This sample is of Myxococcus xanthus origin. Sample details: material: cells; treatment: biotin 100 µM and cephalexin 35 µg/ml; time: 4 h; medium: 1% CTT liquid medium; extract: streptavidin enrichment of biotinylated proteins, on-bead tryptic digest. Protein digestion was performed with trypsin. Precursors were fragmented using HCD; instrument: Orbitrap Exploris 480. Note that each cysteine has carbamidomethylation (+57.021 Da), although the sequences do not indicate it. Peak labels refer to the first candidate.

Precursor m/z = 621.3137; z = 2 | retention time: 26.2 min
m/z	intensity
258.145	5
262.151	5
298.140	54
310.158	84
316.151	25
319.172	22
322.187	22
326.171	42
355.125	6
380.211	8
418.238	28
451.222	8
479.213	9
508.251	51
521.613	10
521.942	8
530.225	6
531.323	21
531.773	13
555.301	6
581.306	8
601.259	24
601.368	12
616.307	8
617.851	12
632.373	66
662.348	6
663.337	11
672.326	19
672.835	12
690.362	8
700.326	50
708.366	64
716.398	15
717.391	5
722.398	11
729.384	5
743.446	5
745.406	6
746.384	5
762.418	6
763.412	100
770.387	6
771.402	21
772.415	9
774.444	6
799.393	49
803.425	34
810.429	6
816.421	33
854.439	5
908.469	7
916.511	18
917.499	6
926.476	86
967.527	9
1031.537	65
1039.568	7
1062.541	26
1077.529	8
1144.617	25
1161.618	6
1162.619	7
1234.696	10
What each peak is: y_2 262.151, b_3-18 298.140, b_3 316.151, y_3 319.172, y_4 418.238, b_4 479.213, y_5 531.323, y_6 632.373, y_7-18 745.406, y_7-17 746.384, y_7 763.412, y_8-18 908.469, y_8 926.476, y_9 1039.568
Proposed sequence: DSLYMTIVGSR
Assignment confidence: 0.99
Alternatives: n/a
Precursor mass error: +0.5 ppm | Share of listed intensity explained: 33% | Backbone bonds with an ion: 8 of 10 | Protein's organism: Myxococcus xanthus | Precursor neutral mass: 1240.613 Da | Order not fixed by the main ion series: D1-S2, S10-R11